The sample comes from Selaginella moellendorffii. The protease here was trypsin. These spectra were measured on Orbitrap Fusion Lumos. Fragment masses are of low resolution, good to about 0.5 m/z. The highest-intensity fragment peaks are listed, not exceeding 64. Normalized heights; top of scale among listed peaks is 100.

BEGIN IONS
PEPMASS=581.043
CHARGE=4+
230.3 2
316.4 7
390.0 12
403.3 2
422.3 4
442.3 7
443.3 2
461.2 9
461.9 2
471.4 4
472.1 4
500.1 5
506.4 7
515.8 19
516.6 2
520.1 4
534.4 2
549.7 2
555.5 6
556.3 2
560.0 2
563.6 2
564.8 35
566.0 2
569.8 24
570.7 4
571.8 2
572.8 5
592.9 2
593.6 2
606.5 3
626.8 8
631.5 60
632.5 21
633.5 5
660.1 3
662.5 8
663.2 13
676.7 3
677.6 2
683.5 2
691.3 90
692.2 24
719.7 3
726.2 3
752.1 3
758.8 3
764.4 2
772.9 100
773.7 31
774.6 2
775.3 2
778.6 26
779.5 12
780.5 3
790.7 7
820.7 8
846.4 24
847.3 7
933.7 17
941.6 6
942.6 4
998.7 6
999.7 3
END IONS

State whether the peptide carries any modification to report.
No, nothing to report.

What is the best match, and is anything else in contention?
HFHIHPVLGVWGYFPEEEK [0.99]

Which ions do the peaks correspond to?
390.0	y6^2
422.3	b3
461.2	b12^3
471.4	y7^2
569.8	b10^2
631.5	y5
632.5	y5 M+1
662.5	b11^2
691.3	b12^2
772.9	b13^2
778.6	y6
779.5	y6 M+1
846.4	b14^2

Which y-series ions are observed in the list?
y5, y6 and y7.

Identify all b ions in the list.
b3, b10, b11, b12, b13 and b14.

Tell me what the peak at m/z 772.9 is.
The peak at m/z 772.9 belongs to b13^2, i.e. the first 13 residues (HFHIHPVLGVWGY), charge 2+.

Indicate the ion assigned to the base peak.
m/z 772.9 is due to b13^2, that is, the first 13 residues (HFHIHPVLGVWGY), charge 2+.